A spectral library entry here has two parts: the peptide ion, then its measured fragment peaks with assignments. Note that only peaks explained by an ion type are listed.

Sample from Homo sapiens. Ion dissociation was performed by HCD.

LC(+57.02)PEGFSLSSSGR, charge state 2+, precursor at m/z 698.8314
mass 120.08 | relInt 1 | assignment immonium F
mass 133.04 | relInt 3 | assignment immonium C(cam)
mass 158.09 | relInt 1 | assignment y1-17
mass 175.12 | relInt 4 | assignment y1
mass 199.11 | relInt 10 | assignment PE-28 internal
mass 227.10 | relInt 11 | assignment PE internal
mass 232.14 | relInt 1 | assignment y2
mass 246.13 | relInt 10 | assignment a2
mass 274.12 | relInt 17 | assignment b2
mass 284.12 | relInt 8 | assignment PEG internal
mass 319.17 | relInt 1 | assignment y3
mass 387.13 | relInt 2 | assignment C(+57.02)PE internal
mass 406.20 | relInt 4 | assignment y4
mass 431.19 | relInt 3 | assignment PEGF internal
mass 493.24 | relInt 11 | assignment y5
mass 518.22 | relInt 2 | assignment PEGFS internal
mass 553.27 | relInt 2 | assignment y11-18^2+
mass 562.27 | relInt 14 | assignment y11^2+
mass 606.32 | relInt 7 | assignment y6
mass 633.28 | relInt 2 | assignment y12-18^2+
mass 642.29 | relInt 2 | assignment y12^2+
mass 693.35 | relInt 20 | assignment y7
mass 840.42 | relInt 8 | assignment y8
mass 879.43 | relInt 1 | assignment y9-18
mass 897.44 | relInt 34 | assignment y9
mass 1008.48 | relInt 2 | assignment y10-18
mass 1026.48 | relInt 17 | assignment y10
mass 1105.53 | relInt 6 | assignment y11-18
mass 1106.51 | relInt 3 | assignment y11-17
mass 1123.54 | relInt 100 | assignment y11
Confidence: high